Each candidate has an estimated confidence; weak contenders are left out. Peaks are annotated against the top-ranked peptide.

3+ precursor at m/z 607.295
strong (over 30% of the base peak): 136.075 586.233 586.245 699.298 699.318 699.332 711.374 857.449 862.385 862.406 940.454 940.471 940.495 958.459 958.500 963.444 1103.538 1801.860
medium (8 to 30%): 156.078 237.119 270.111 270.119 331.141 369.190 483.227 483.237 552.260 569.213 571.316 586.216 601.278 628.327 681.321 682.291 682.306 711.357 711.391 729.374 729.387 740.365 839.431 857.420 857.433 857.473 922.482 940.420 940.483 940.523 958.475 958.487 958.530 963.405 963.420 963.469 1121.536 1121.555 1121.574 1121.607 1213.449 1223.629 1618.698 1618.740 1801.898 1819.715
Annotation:
156.078  y1+ +H
270.119  y2+ +N
369.190  y3+ +V
483.227  y4+ +N
586.245  y5+ +C
699.318  y6+ +I
862.385  y7+ +Y
963.444  y8+ +T
571.316  b6+
628.327  b7+ +G
729.374  b8+ +T
857.433  b9+ +Q
958.487  b10+ +T
1121.555  b11+ +Y
569.213  y5-NH3+
682.291  y6-NH3+
711.374  b8-H2O+
839.431  b9-H2O+
940.471  b10-H2O+
1103.538  b11-H2O+
601.278  parent-H2O+++
331.141  int(ICN)
136.075  Imm-Y
Proposed peptide: VPSSSLGTQTYICNVNH (98%)
Molecular formula: C77H122N22O27S | Backbone bonds with an ion: 11 of 16 | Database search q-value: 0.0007 | Order taken from the database: V1-L6

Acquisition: The sample was sourced from Homo sapiens. Which protease was used? None; the peptides were measured undigested. Instrument for these spectra: TripleTOF 5600.